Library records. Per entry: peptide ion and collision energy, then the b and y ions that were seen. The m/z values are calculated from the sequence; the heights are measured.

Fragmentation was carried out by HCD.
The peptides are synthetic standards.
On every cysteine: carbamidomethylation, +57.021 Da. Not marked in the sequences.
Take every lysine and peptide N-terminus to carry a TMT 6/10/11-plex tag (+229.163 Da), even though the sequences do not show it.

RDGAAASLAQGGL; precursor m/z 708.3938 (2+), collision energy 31
[132.102, 7][y1] [189.123, 8][y2] [246.145, 5][y3] [374.203, 12][y4]
[386.219, 4][b6 2+] [386.271, 2][b1] [429.735, 13][b7 2+] [445.241, 8][y5]
[486.277, 32][b8 2+] [501.298, 14][b2] [521.796, 50][b9 2+] [558.320, 3][b3]
[585.825, 100][b10 2+] [614.336, 52][b11 2+] [629.357, 6][b4] [642.847, 49][b12 2+]
[645.357, 2][y7] [700.394, 29][b5] [716.394, 1][y8] [771.431, 8][b6]
[858.463, 7][b7] [915.489, 2][y11] [971.547, 13][b8] [1042.584, 26][b9]
[1170.643, 8][b10] [1227.664, 1][b11] [1284.686, 1][b12]

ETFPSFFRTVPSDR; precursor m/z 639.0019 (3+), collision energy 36
[175.119, 100][y1] [237.619, 4][y4 2+] [287.153, 5][y5 2+] [290.146, 3][y2]
[359.213, 16][b1] [377.178, 2][y3] [415.728, 2][y7 2+] [460.260, 20][b2]
[474.231, 35][y4] [489.262, 3][y8 2+] [562.796, 2][y9 2+] [573.299, 11][y5]
[606.312, 2][y10 2+] [607.329, 45][b3] [621.329, 14][b8 2+] [654.838, 12][y11 2+]
[671.853, 11][b9 2+] [674.347, 28][y6] [704.382, 2][b4] [721.388, 20][b10 2+]
[728.373, 6][y12 2+] [769.914, 3][b11 2+] [778.896, 21][y13 2+] [791.414, 25][b5]
[813.430, 19][b12 2+] [870.943, 78][b13 2+] [938.482, 16][b6] [1085.551, 5][b7]
[1308.670, 2][y11]

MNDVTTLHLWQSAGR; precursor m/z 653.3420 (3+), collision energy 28
[175.119, 7][y1] [303.178, 3][y3] [390.210, 12][y4] [477.749, 38][y8 2+]
[518.268, 22][y5] [534.291, 7][y9 2+] [571.297, 100][b8 2+] [584.815, 7][y10 2+]
[590.281, 24][b3] [627.839, 47][b9 2+] [684.873, 11][y12 2+] [689.349, 9][b4]
[704.347, 88][y6] [720.879, 9][b10 2+] [784.908, 10][b11 2+] [790.397, 9][b5]
[817.432, 53][y7] [828.424, 4][b12 2+] [891.444, 24][b6] [892.454, 10][b14 2+]
[954.490, 29][y8] [1004.528, 40][b7] [1067.574, 4][y9] [1168.622, 3][y10]

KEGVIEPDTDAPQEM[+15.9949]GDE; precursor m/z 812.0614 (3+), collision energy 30
[148.060, 4][y1] [263.087, 2][y2] [358.739, 2][b2 2+] [436.784, 5][b4 2+]
[467.144, 7][y4] [493.326, 10][b5 2+] [557.847, 40][b6 2+] [596.187, 3][y5]
[606.374, 2][b7 2+] [663.887, 25][b8 2+] [714.411, 6][b9 2+] [716.471, 2][b2]
[771.924, 98][b10 2+] [807.443, 100][b11 2+] [821.298, 17][y7] [855.969, 3][b12 2+]
[872.561, 3][b4] [892.335, 1][y8] [919.999, 8][b13 2+] [984.520, 5][b14 2+]
[1114.687, 10][b6]

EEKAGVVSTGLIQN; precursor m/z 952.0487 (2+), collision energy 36
[133.061, 2][y1] [261.119, 15][y2] [359.213, 6][b1] [374.203, 3][y3]
[487.287, 10][y4] [488.255, 5][b2] [586.358, 33][b7 2+] [629.874, 19][b8 2+]
[680.398, 16][b9 2+] [708.425, 6][y12 2+] [708.909, 100][b10 2+] [765.451, 55][b11 2+]
[821.993, 12][b12 2+] [845.513, 4][b3] [886.022, 5][b13 2+] [916.550, 4][b4]
[973.572, 4][b5] [1072.640, 7][b6] [1171.709, 5][b7] [1258.741, 2][b8]
[1416.810, 1][b10]

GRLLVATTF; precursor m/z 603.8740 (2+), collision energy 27
[166.086, 14][y1] [267.134, 37][y2] [335.234, 6][b4 2+] [368.182, 2][y3]
[420.287, 8][b6 2+] [470.811, 41][b7 2+] [521.335, 100][b8 2+] [538.287, 5][y5]
[669.461, 14][b4] [839.566, 13][b6] [940.614, 25][b7] [1041.662, 7][b8]

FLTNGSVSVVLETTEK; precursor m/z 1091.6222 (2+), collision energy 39
[376.276, 76][y1] [377.239, 100][b1] [490.323, 65][b2] [505.318, 27][y2]
[591.370, 36][b3] [606.366, 32][y3] [705.413, 30][b4] [707.414, 46][y4]
[762.435, 21][b5] [836.456, 23][y5] [849.467, 42][b6] [948.535, 29][b7]
[949.540, 47][y6] [1035.567, 36][b8] [1048.609, 28][y7] [1134.636, 24][b9]
[1147.677, 9][y8] [1233.704, 25][b10] [1234.709, 32][y9] [1333.778, 6][y10]
[1346.788, 10][b11] [1420.810, 5][y11] [1475.831, 7][b12] [1477.831, 10][y12]
[1576.878, 2][b13] [1591.874, 5][y13] [1692.922, 4][y14]

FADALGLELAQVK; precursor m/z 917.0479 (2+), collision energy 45
[376.276, 27][y1] [377.239, 31][b1] [448.276, 15][b2] [475.344, 14][y2]
[563.303, 100][b3] [603.403, 6][y3] [634.340, 35][b4] [674.440, 5][y4]
[747.424, 15][b5] [787.524, 2][y5] [804.445, 29][b6] [916.567, 2][y6]
[917.529, 9][b7] [1046.572, 10][b8] [1159.656, 2][b9]

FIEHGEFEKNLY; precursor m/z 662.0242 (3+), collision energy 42
[182.081, 2][y1] [377.239, 47][b1] [378.716, 81][b4 2+] [407.226, 48][b5 2+]
[471.748, 35][b6 2+] [490.323, 39][b2] [545.282, 5][b7 2+] [609.803, 3][b8 2+]
[619.365, 100][b3] [756.424, 5][b4] [766.466, 6][y4] [813.446, 3][b5]
[895.509, 4][y5] [942.488, 3][b6] [1042.577, 4][y6] [1171.620, 1][y7]
[1218.599, 1][b8] [1228.641, 2][y8]

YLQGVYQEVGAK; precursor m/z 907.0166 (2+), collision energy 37
[376.276, 83][y1] [393.234, 100][b1] [447.313, 22][y2] [504.334, 76][y3]
[506.318, 67][b2] [603.403, 50][y4] [634.376, 54][b3] [691.398, 61][b4]
[732.445, 25][y5] [790.466, 62][b5] [860.504, 20][y6] [953.529, 29][b6]
[1023.567, 47][y7] [1081.588, 21][b7] [1122.636, 7][y8] [1179.657, 28][y9]
[1210.631, 34][b8] [1307.716, 11][y10] [1309.699, 13][b9] [1366.720, 7][b10]
[1420.800, 12][y11] [1437.758, 9][b11]

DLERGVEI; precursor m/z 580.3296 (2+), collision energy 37
[132.102, 16][y1] [261.145, 8][y2] [345.197, 59][b1] [372.216, 56][b4 2+]
[400.727, 21][b5 2+] [450.261, 23][b6 2+] [458.281, 24][b2] [514.782, 100][b7 2+]
[573.336, 29][y5] [587.324, 52][b3] [702.378, 24][y6] [815.462, 72][y7]

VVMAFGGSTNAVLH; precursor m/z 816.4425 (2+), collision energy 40
[156.077, 100][y1] [269.161, 17][y2] [329.239, 26][b1] [428.307, 24][b2]
[559.348, 29][b3] [630.385, 44][b4] [777.453, 23][b5] [834.474, 13][b6]
[891.496, 15][b7] [978.528, 6][b8] [1079.576, 3][b9] [1193.619, 6][b10]
[1264.656, 3][b11]

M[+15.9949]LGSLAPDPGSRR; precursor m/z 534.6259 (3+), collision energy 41
[175.119, 12][y1] [238.140, 2][y4 2+] [286.667, 100][y5 2+] [377.206, 3][b1]
[392.707, 2][y7 2+] [475.274, 4][y4] [490.290, 2][b2] [547.311, 2][b3]
[572.326, 13][y5] [634.343, 8][b4] [747.427, 4][b5] [784.406, 2][y7]
[818.464, 2][b6]

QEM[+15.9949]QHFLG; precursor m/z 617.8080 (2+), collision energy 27
[189.123, 1][y2] [336.192, 4][y3] [450.216, 71][b5 2+] [473.251, 5][y4]
[487.271, 2][b2] [523.750, 100][b6 2+] [580.292, 66][b7 2+] [634.307, 3][b3]
[762.365, 9][b4] [899.424, 10][b5]